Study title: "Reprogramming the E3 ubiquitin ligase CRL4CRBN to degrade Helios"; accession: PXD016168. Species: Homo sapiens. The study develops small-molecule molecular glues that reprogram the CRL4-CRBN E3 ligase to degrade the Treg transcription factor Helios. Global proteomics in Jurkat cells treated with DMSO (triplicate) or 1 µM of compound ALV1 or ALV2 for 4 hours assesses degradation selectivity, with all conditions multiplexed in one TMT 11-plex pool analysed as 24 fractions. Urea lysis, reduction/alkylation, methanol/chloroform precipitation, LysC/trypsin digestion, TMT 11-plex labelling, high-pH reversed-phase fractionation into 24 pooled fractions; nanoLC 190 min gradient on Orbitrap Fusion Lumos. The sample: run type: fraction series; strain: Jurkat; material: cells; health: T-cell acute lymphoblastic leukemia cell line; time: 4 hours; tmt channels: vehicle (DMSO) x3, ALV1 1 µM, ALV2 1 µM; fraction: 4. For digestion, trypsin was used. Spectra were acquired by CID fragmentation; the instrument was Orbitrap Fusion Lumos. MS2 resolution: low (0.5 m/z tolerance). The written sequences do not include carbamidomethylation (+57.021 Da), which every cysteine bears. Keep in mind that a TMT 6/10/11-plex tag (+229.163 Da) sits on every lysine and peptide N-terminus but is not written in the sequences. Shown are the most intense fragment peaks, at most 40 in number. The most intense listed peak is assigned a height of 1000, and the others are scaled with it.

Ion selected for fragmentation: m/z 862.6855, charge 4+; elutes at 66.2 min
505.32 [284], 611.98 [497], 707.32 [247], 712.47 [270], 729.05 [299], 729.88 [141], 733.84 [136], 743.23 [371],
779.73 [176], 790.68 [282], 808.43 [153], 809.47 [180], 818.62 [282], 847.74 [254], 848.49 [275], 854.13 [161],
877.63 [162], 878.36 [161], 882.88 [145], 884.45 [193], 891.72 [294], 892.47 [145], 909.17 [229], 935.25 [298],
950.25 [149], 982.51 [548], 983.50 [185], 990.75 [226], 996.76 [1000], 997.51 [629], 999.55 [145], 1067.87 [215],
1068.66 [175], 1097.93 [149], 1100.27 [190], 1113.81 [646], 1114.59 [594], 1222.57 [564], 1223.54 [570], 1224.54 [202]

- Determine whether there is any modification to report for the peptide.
  No, there is none to report.

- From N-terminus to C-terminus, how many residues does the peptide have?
  Length: 27 residues.

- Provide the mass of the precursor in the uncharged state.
  Take the m/z, subtract 1.00728, multiply what remains by 4, and you get 3446.713 Da.

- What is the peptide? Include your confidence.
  {"IEEPSVVETTHQDSPLPHPESTTSDEK": "99%"}

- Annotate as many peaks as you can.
    505.32 y2+
  611.98 y9++
  707.32 y4+
  729.05 y11++
  790.68 b12++
  808.43 y5+
  877.63 y14++
  884.45 b6+
  891.72 b14++
  935.25 y15++
  996.76 b16++
  1067.87 y17++
  1113.81 b18++
  1222.57 y9+